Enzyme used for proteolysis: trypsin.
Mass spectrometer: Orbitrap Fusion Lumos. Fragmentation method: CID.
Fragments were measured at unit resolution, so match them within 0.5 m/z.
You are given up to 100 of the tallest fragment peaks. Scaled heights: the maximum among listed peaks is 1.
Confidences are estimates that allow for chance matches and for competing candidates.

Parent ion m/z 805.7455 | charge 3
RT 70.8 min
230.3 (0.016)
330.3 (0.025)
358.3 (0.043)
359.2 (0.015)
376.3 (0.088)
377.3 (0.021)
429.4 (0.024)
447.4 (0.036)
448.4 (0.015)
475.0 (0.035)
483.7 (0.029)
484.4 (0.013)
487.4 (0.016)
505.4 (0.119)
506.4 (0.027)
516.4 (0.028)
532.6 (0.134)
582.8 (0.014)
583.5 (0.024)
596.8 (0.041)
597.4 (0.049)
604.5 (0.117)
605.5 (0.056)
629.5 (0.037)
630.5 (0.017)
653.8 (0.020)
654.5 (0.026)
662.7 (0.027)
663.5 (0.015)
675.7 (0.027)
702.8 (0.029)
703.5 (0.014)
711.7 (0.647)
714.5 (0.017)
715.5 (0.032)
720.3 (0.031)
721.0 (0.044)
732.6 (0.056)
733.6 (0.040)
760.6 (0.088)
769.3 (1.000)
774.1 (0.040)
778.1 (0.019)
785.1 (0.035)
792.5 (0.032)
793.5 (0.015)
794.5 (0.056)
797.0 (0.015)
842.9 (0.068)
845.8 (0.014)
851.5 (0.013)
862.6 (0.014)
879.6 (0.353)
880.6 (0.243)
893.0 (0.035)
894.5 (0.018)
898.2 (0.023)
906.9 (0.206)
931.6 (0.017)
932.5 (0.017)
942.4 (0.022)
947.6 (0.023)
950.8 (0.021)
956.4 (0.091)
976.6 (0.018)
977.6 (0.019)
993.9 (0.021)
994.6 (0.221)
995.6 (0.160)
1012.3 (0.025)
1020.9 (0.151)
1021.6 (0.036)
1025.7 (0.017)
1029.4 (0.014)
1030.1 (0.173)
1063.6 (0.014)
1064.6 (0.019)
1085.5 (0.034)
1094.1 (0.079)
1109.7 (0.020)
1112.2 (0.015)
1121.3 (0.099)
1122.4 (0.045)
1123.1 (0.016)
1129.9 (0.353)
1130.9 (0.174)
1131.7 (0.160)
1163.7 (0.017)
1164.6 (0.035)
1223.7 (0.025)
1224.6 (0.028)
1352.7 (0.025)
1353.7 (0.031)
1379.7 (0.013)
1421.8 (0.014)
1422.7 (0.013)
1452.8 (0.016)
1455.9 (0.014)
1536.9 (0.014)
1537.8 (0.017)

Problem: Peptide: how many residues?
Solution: 16 residues in total.

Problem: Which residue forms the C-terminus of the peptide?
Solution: Lysine, written K.

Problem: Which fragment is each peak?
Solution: 376.3 = y1 +K[TMT6plex], 505.4 = y2 +E, 604.5 = y3 +V, 732.6 = y4 +Q, 879.6 = y5 +F, 994.6 = y6 +D, 1223.7 = y8 +ND, 1352.7 = y9 +E, 358.3 = b1 +[TMT6plex]-Q, 429.4 = b2 +A, 516.4 = b3 +S, 629.5 = b4 +I, 792.5 = b5 +Y, 475.0 = b6++ +R, 532.6 = b7++ +D, 596.8 = b8++ +E, 653.8 = b9++ +N, 1421.8 = b10 +D, 711.7 = b10++, 769.3 = b11++ +D, 956.4 = b14++ +FQV, 715.5 = y4-NH3, 330.3 = a1, 359.2 = b1 13C, 377.3 = y1 13C, 506.4 = y2 13C, 605.5 = y3 13C, 630.5 = b4 13C, 793.5 = b5 13C, 880.6 = y5 13C, 995.6 = y6 13C, 1422.7 = b10 13C

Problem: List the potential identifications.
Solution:
  [TMT6plex]-QASIYRDENDDFQVEK[TMT6plex] - high, 99%

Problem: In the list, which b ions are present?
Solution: b1, b2, b3, b4, b5, b6, b7, b8, b9, b10, b11 and b14.

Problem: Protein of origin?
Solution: Fanconi anemia group J protein (BRIP1, Q9BX63), residues 143 to 158.